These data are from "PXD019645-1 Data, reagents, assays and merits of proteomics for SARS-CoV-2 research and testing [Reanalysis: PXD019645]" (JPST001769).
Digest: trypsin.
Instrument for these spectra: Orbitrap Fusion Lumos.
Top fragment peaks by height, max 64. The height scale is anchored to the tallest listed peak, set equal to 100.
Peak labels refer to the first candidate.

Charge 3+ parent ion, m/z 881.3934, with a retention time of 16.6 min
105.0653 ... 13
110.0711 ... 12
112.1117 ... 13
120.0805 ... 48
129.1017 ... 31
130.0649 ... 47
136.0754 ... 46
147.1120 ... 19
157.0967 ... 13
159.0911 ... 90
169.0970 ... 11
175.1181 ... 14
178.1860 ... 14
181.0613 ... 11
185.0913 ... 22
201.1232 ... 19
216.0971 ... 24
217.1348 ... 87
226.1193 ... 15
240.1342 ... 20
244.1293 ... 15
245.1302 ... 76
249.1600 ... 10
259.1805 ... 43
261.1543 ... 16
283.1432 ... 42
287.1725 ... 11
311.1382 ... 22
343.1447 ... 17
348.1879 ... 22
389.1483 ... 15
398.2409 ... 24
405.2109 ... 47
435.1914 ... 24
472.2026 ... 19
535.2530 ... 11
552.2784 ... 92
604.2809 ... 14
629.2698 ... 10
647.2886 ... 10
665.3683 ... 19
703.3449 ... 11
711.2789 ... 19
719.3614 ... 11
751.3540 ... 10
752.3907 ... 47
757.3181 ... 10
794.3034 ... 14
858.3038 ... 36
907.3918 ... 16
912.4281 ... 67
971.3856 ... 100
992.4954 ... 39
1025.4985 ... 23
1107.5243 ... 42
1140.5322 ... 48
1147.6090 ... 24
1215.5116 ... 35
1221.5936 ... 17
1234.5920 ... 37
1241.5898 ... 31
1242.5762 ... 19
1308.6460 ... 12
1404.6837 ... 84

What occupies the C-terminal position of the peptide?
Residue: lysine (K).

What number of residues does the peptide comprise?
Residues: 22.

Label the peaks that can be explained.
147.1120 y(1) +K | 261.1543 y(2) +N | 348.1879 y(3) +S | 405.2109 y(4) +G | 552.2784 y(5) +F | 665.3683 y(6) +I | 752.3907 y(7) +S | 912.4281 y(8) +C(+57.02) | 1025.4985 y(9) +L | 1140.5322 y(10) +D | 1241.5898 y(11) +T | 216.0971 b(2) +SQ | 711.2789 b(6) | 858.3038 b(7) +M(+15.99) | 971.3856 b(8) +L | 1215.5116 b(10) +PF | 129.1017 y(1)-H2O | 244.1293 y(2)-NH3 | 535.2530 y(5)-NH3 | 794.3034 b(7)-CH4SO | 907.3918 b(8)-CH4SO | 201.1232 internal SI | 217.1348 internal PF-CO | 245.1302 internal PF | 389.1483 internal DLC(+57.02) | 110.0711 immonium H | 120.0805 immonium F | 159.0911 immonium W

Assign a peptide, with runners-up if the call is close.
SQDDQHM(+15.99)LPFWTDLC(+57.02)SIFGSNK (prob. 99%)